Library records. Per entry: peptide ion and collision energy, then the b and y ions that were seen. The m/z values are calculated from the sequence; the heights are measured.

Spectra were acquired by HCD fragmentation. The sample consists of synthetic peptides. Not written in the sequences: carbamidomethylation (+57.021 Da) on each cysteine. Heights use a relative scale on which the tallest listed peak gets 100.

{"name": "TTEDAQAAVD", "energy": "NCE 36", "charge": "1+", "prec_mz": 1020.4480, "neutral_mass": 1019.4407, "mz": [203.103,447.172,518.209,717.305,646.268,332.145,233.113,689.310,788.342,375.187], "intensity": [100,91,51,30,23,18,16,4,4,3], "annotation": ["b2","b4","b5","b7","b6","b3","y2","y7","b8","y4"]}

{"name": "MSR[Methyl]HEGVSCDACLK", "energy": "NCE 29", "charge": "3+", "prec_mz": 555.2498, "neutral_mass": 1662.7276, "mz": [853.354,356.663,406.198,766.322,606.292,587.242,491.265,712.320,449.714,811.388,766.851,526.255,622.761,328.153,1009.444,702.776,427.181,147.113,655.298,383.665,952.423,263.631,260.197,420.228,389.197,529.729,723.335,759.318,898.420], "intensity": [100,68,59,36,35,29,24,24,23,22,21,19,17,16,16,15,14,10,10,9,9,8,7,7,4,3,3,3,3], "annotation": ["y7","b6²⁺","b7²⁺","y6","y5","b10²⁺","y4","b6","b8²⁺","b7","y13²⁺","b4","b11²⁺","b5²⁺","y9","b12²⁺","y7²⁺","y1","b5","y6²⁺","y8","b4²⁺","y2","y3","b3","b9²⁺","y12²⁺","b13²⁺","b8"]}

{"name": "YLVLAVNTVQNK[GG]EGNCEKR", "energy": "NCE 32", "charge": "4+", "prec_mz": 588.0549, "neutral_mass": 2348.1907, "mz": [277.155,845.900,930.953,738.355,763.352,788.878,895.434,688.820,892.394,624.791,376.223,175.119,1248.575,303.214,1376.634,987.495,1134.532,592.287,706.330,560.344,382.179,432.257,567.770,659.413,564.269], "intensity": [100,96,69,42,40,39,37,35,33,25,23,22,19,18,18,17,15,12,11,7,6,6,5,5,4], "annotation": ["b2","y13²⁺","y15²⁺","y11²⁺","y6","y12²⁺","y14²⁺","y10²⁺","y7","y9²⁺","b3","y1","y9","y2","y10","y16²⁺","y8","y4","y5","b5","y6²⁺","y3","y8²⁺","b6","y13³⁺"]}

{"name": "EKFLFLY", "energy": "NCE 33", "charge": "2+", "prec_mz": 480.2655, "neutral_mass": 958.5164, "mz": [182.081,405.213,295.165,665.366,518.297,258.145,778.450], "intensity": [100,19,18,17,13,12,6], "annotation": ["y1","b3","y2","b5","b4","b2","b6"]}